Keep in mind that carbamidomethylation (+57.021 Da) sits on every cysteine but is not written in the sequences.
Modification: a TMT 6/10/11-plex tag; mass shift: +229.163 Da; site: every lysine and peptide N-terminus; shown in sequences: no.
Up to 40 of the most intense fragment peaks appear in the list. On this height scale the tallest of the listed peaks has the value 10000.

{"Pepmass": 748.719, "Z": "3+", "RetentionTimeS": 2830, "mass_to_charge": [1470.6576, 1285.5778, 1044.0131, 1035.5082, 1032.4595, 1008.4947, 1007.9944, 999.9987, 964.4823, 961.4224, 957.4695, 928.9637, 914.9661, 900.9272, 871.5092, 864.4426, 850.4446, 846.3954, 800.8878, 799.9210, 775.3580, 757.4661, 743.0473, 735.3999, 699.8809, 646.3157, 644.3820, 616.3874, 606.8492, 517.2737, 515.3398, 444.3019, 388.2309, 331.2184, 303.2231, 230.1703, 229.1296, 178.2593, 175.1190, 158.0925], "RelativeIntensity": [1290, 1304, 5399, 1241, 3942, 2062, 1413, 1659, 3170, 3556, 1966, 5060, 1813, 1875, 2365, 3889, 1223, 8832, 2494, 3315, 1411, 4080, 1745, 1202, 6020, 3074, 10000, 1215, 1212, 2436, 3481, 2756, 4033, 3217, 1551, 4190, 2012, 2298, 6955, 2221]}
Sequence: TLAEINANRADAEEEAAAR - 0.99
Modified residues: only the fixed ones; Formula: C89[13C]4H155N28[15N]O35; Monoisotopic mass: 2243.1345 Da; Backbone bonds with an ion: 16 of 18; Measured neutral mass: 2243.135 Da
Assigned peaks: y1 175.1190, y4 388.2309, y5 517.2737, y6 646.3157, y7 775.3580, y8 846.3954, y9 961.4224, y10 1032.4595, y15^2+ 800.8878, y17^2+ 900.9272, y18^2+ 957.4695, b1 331.2184, b2 444.3019, b3 515.3398, b4 644.3820, b5 757.4661, b6 871.5092, b9^2+ 606.8492, b11^2+ 699.8809, b12^2+ 735.3999, b13^2+ 799.9210, b14^2+ 864.4426, b15^2+ 928.9637, b16^2+ 964.4823, b17^2+ 999.9987, y1-17 158.0925, y2-17 229.1296, y12-17 1285.5778, y14-17 1470.6576, a1 303.2231, a4 616.3874, p-17^3+ 743.0473, whole tag 230.1703

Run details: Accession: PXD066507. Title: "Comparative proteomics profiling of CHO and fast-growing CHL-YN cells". The sample was prepared from Cricetulus griseus. Experimental condition: tmt channels: CHO-K1-IgG cells, CHL-YN-IgG cells, lung tissue (triplicates); fraction: 23. The protease used was trypsin. Spectra were recorded on Orbitrap Fusion Lumos using HCD fragmentation.